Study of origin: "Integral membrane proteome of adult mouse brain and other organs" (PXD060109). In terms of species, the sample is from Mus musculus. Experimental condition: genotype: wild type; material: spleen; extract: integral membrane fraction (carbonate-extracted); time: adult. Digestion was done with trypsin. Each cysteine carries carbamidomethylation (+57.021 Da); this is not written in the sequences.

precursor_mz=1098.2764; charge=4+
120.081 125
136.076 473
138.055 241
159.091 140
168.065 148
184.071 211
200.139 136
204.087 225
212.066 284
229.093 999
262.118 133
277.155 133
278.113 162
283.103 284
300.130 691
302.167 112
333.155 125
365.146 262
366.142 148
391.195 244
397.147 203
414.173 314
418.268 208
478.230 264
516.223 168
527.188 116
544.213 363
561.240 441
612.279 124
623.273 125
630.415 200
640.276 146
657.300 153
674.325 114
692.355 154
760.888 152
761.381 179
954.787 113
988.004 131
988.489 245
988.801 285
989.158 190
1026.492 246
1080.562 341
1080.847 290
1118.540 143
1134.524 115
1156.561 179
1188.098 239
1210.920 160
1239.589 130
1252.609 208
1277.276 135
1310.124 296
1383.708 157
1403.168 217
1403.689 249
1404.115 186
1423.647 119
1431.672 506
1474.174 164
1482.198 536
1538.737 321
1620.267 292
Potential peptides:
1. NNANFLSYNIYLTGWDESQANHFAVHHDEEKDVITGLK	99%
PTMs: none; Formula: C196H285N53O63; Theoretical neutral mass: 4389.0727 Da; Mass error: +0.9 ppm; Matched intensity: 67%; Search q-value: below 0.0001; Species: Mus musculus; Measured neutral mass: 4389.076 Da; Residues the ladder does not order: S7-I10, S18-N21, H22-V25, H27-D32, V33-I34, T35-K38
Peak labels: [(418.27, "y4"), (630.42, "y6"), (1383.71, "y12"), (692.36, "y12^2+"), (760.89, "y13^2+"), (988.00, "y17^2+"), (1188.10, "y21^2+"), (1252.61, "y22^2+"), (1310.12, "y23^2+"), (1403.17, "y24^2+"), (1431.67, "y25^2+"), (954.79, "y25^3+"), (1482.20, "y26^2+"), (1538.74, "y27^2+"), (1620.27, "y28^2+"), (1239.59, "y32^3+"), (1277.28, "y33^3+"), (229.09, "b2"), (300.13, "b3"), (414.17, "b4"), (561.24, "b5"), (674.33, "b6"), (212.07, "b2-17"), (283.10, "b3-17"), (397.15, "b4-17"), (544.21, "b5-17"), (657.30, "b6-17"), (1134.52, "b10-17"), (262.12, "int NF"), (277.16, "int IY"), (278.11, "int YN"), (333.16, "int ANF"), (365.15, "int SYN"), (391.20, "int YNI"), (478.23, "int LSYN"), (120.08, "F immonium"), (136.08, "Y immonium"), (159.09, "W immonium")]